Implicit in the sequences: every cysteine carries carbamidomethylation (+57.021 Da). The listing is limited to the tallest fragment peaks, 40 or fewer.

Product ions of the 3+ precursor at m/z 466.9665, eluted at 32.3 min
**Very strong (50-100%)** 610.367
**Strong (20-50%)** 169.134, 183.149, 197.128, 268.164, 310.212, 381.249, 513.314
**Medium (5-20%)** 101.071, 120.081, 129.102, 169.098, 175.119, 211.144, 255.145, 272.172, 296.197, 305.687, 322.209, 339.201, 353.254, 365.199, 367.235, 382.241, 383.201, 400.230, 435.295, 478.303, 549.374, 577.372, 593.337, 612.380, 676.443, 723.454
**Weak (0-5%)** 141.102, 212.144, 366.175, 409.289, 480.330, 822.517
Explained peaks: y1+ (175.119); y2+ (272.172); y3+ (400.230); y4+ (513.314); y5+ (610.367); y5++ (305.687); y6+ (723.454); y7+ (822.517); b2+ (169.098); b3+ (268.164); b4+ (381.249); b5+ (478.303); b6+ (577.372); b7+ (676.443); y2-NH3+ (255.145); y3-NH3+ (383.201); y5-NH3+ (593.337); a2+ (141.102); a4+ (353.254); a6+ (549.374); PV-CO internal (169.134); LP-CO internal (183.149); PV internal (197.128); LP internal (211.144); PVV internal (296.197); PVL internal (310.212); PLQ internal (339.201); imm Q (101.071)
Match: APVLPVVLPLQPR
ID confidence: 99%
Lower-ranked matches: nothing close
Theoretical neutral mass: 1397.8759 Da
Share of listed intensity explained: 86%
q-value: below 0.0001
From protein: Rod outer segment membrane protein 1 (Rom1, P32958)
Protein positions: 2-14
Observed mass: 1397.878 Da

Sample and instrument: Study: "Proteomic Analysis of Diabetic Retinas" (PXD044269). In terms of species, the sample is from Mus musculus. Sample details: strain: C57BL/6J; material: retina; extract: global proteome (no glycan enrichment). Cleaved with trypsin. Measured on LTQ Orbitrap Velos (HCD).